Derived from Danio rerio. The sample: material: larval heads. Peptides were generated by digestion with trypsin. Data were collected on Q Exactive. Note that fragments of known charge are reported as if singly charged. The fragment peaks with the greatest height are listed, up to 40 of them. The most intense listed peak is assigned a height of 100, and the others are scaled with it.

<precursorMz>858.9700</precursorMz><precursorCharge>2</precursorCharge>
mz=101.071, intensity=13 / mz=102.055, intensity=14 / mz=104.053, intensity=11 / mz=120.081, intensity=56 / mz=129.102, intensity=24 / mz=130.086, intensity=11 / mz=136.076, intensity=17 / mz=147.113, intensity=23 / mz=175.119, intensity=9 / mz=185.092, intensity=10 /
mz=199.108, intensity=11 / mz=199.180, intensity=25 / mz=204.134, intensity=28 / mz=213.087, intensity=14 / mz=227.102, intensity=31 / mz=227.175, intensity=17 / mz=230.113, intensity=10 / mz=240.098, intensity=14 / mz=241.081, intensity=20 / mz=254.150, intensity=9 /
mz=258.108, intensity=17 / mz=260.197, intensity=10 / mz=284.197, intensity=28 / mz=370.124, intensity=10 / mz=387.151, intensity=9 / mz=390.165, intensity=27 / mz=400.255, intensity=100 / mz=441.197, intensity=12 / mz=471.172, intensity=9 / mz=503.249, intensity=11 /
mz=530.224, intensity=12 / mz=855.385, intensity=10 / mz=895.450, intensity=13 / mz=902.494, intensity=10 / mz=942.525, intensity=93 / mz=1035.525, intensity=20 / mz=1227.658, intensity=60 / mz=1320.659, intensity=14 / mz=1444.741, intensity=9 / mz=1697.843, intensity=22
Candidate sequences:
- ILGLGDLGGYGMGIPVGK (highly likely, 90%)
Mods: none | Molecular formula: C78H129N19O22S | Theoretical neutral mass: 1715.9280 Da | Mass error: -1.5 ppm | Explained intensity: 38% | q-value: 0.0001 | Protein's organism: Danio rerio | Order not shown by the fragments: G5-L7, G8-I14, P15-V16
Peak assignments:
  104.053 imm. M
  129.102 y1-18
  130.086 y1-17
  136.076 imm. Y
  147.113 y1
  199.180 a2
  204.134 y2
  227.175 b2
  254.150 PVG internal
  284.197 b3
  400.255 y4
  1035.525 y11
  1320.659 y14